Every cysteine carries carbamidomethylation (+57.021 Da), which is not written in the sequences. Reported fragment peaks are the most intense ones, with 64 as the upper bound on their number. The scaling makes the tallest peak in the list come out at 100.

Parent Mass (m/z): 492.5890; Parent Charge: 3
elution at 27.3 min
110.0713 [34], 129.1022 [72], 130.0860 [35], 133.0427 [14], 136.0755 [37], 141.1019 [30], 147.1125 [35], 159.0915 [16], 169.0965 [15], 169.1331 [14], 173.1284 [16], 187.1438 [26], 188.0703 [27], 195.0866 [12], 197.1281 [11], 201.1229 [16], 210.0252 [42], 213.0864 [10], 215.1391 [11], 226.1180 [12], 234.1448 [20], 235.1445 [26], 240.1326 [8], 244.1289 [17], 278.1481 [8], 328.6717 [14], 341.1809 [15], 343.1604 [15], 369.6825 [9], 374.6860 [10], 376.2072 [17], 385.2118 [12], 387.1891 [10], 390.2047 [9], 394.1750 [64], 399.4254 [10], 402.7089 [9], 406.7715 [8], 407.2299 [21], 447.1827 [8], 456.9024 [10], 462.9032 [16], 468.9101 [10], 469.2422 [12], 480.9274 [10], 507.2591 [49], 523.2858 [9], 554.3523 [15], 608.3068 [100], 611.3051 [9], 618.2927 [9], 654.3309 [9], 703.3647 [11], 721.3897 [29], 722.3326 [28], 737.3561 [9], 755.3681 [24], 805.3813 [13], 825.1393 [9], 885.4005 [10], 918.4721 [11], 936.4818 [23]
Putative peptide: APDKQGGTLTLCSK, high, 99%
Modified residues: only the fixed ones
Calculated mass: 1474.7450 Da
Explained intensity: 46%
Backbone bonds with an ion: 9 of 13
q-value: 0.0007
From protein: human endogenous retrovirus K endopeptidase (gag, Q61213)
Position in protein: 475-488
Organism: Mus musculus
What each peak is: y1-H2O = 129.1022; y1-NH3 = 130.0860; imm C(cam) = 133.0427; a2 = 141.1019; y1 = 147.1125; b2 = 169.0965; y2 = 234.1448; internal PDK = 341.1809; y3 = 394.1750; y13(3+) = 468.9101; internal PDKQ = 469.2422; y4 = 507.2591; y5 = 608.3068; y6 = 721.3897; b8-H2O = 737.3561; b8 = 755.3681; y9-H2O = 918.4721; y9 = 936.4818

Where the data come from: Derived from Mus musculus. The study maps the proximity interactome of EML1, a gene linked to subcortical heterotopia, and how it changes with the heterotopia-associated T243A mutation. Neuro2A cells expressing BioID-tagged wild-type EML1 or EML1 T243A, or untransfected control cells, were labelled with biotin, and biotinylated proteins were enriched on streptavidin and identified by LC-MS/MS in three independent sets. Sample details: strain: Neuro2A; material: cells; genotype: BioID-EML1 T243A mutant; treatment: biotin; dose: 0.05 mM; extract: streptavidin pull-down of biotinylated proteins. enzyme=trypsin. Recorded with HCD fragmentation (instrument: Q Exactive).